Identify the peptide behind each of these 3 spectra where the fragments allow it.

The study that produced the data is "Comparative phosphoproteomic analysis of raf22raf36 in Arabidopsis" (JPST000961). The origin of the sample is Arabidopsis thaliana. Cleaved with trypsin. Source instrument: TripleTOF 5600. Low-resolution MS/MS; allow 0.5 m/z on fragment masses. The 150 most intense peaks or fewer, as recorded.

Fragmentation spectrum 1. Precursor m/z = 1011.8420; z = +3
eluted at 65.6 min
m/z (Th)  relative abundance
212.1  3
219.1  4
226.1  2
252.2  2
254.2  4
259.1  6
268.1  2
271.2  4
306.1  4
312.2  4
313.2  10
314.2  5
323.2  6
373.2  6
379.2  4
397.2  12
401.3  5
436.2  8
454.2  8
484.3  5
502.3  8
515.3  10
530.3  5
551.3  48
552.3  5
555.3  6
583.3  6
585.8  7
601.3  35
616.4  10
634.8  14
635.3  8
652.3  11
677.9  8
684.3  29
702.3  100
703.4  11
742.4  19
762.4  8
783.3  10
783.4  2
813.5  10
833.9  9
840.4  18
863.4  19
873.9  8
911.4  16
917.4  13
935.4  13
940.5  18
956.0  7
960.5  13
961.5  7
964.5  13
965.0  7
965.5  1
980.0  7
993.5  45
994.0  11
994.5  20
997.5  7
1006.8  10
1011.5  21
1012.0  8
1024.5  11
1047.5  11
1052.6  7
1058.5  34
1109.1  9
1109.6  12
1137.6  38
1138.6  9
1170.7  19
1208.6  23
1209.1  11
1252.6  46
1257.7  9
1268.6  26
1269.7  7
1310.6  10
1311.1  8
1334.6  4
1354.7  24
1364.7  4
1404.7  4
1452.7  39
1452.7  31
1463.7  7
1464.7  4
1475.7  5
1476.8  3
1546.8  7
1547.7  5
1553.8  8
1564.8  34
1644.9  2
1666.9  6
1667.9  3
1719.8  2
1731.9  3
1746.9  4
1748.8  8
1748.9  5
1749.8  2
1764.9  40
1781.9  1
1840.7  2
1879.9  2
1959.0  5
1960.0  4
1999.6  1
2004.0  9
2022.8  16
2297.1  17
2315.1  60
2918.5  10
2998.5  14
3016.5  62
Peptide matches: no peptide assigned

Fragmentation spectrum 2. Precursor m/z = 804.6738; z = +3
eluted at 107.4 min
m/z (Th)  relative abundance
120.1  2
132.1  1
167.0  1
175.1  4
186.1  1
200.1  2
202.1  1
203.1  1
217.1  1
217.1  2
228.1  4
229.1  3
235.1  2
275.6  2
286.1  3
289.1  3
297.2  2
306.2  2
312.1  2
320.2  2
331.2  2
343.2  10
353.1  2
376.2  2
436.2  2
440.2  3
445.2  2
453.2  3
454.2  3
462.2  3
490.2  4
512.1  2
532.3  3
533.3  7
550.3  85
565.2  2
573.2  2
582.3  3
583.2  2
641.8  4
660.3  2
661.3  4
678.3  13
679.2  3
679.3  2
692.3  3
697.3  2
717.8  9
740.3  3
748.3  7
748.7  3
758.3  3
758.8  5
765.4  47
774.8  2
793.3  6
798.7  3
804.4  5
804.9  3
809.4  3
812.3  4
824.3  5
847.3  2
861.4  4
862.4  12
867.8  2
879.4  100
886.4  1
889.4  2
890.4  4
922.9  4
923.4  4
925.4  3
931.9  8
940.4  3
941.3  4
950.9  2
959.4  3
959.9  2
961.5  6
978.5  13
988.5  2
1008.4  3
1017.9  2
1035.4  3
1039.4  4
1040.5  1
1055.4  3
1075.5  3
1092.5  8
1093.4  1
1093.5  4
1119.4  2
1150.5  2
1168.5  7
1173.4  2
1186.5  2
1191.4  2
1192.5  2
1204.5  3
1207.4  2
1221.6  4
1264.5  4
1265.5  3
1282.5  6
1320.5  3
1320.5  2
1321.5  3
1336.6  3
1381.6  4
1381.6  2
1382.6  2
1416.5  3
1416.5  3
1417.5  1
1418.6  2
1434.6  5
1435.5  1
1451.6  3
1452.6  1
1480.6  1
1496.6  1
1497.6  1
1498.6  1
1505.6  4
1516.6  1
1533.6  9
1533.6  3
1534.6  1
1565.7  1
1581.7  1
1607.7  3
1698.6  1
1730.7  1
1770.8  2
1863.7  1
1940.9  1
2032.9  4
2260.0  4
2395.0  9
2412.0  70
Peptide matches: no peptide assigned

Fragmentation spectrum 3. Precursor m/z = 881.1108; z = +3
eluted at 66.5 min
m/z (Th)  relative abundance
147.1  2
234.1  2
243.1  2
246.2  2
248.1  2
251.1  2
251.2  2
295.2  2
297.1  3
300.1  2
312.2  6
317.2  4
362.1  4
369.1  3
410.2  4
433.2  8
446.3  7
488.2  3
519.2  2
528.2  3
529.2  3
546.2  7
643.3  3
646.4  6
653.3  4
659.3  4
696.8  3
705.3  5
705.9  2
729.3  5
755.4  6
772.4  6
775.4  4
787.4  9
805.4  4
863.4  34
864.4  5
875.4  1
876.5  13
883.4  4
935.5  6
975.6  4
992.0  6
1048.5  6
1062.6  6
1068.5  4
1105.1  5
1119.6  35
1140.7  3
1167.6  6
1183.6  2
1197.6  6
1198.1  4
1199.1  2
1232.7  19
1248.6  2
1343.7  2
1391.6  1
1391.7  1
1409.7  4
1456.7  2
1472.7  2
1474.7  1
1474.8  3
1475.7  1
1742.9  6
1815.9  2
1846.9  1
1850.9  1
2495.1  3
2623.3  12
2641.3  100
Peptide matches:
* QRFSQSEVKC(+305.07)LMLQLLEGVK, probability 35%
* C(+57.02)SEENSEAEKVEDLVIKSFSLVK as its M+1 isotope, probability 10%
Different peptides fit this precursor.
Peak labels, assuming the first:
  147.1 y1 +K
  246.2 y2 +V
  519.2 b4
  863.4 b7 +QSE
  1742.9 b12
  2495.1 b19
  528.2 y5-NH3
  864.4 b7 isotope